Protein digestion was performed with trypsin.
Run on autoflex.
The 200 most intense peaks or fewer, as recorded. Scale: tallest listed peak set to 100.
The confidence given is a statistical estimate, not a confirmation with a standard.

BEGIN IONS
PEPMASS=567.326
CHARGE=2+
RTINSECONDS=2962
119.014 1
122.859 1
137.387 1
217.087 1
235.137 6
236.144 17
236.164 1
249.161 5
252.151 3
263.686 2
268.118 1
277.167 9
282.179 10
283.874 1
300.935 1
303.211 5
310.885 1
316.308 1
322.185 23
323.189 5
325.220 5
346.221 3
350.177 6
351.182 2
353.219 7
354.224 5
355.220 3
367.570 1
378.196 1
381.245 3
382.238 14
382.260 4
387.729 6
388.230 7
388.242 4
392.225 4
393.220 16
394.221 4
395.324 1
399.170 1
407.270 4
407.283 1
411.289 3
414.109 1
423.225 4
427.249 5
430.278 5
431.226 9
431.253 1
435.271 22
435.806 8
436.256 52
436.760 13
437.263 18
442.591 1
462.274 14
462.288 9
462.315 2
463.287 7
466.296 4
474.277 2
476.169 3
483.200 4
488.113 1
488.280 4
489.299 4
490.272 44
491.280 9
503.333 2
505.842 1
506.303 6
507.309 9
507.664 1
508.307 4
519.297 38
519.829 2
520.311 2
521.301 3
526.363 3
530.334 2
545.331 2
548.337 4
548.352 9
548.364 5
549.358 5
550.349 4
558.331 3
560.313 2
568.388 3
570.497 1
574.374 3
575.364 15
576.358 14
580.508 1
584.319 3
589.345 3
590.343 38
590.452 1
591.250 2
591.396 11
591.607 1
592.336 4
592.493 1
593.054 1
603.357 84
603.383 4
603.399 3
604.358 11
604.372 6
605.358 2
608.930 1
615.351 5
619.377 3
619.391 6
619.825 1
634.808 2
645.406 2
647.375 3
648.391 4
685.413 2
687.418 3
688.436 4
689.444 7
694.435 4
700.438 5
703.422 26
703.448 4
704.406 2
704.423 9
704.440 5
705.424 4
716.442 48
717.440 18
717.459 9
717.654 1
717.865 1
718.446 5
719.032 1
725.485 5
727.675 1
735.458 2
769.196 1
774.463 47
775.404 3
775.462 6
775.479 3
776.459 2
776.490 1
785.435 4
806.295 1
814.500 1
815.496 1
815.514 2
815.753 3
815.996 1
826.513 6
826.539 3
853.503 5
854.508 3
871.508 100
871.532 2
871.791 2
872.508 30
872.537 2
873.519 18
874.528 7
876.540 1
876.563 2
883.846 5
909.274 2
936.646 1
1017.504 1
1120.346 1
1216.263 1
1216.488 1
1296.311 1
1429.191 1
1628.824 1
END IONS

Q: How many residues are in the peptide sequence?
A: It contains 10 residues.

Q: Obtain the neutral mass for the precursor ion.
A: 1132.637 Da, found by subtracting 1.00728 from the m/z and multiplying the difference by 2.

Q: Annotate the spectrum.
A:
- internal PAI, 282.179
- internal IAH, 322.185
- internal IAH iso1, 323.189
- internal PAIA, 353.219
- internal VPAI, 381.245
- y3, 382.238
- y7(2+), 387.729
- internal AIAH, 393.220
- internal AIAH iso1, 394.221
- b4, 431.226
- internal IAHL, 435.271
- y8(2+), 436.256
- y8(2+) iso1, 436.760
- internal PAIAH, 490.272
- internal PAIAH iso1, 491.280
- y4, 519.297
- prec-H2O(2+), 558.331
- y5, 590.343
- internal PAIAHL, 603.357
- internal PAIAHL iso1, 604.358
- internal PAIAHL iso2, 605.358
- b6, 615.351
- y6, 703.422
- y6 iso1, 704.423
- y6 iso2, 705.424
- y7, 774.463
- y7 iso1, 775.462
- y7 iso2, 776.459
- y8, 871.508
- y8 iso1, 872.508
- y8 iso2, 873.519
- y8 iso3, 874.528

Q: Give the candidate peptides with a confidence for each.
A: YVPAIAHLIH (99%)

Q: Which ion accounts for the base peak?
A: The ion y8 gives the peak at m/z 871.508; it corresponds to the last 8 residues (PAIAHLIH), charge 1+.

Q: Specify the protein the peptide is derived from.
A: Probable serine carboxypeptidase CPVL (CPVL, Q9H3G5), residues 209 to 218.

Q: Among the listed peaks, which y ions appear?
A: y3, y4, y5, y6, y7 and y8.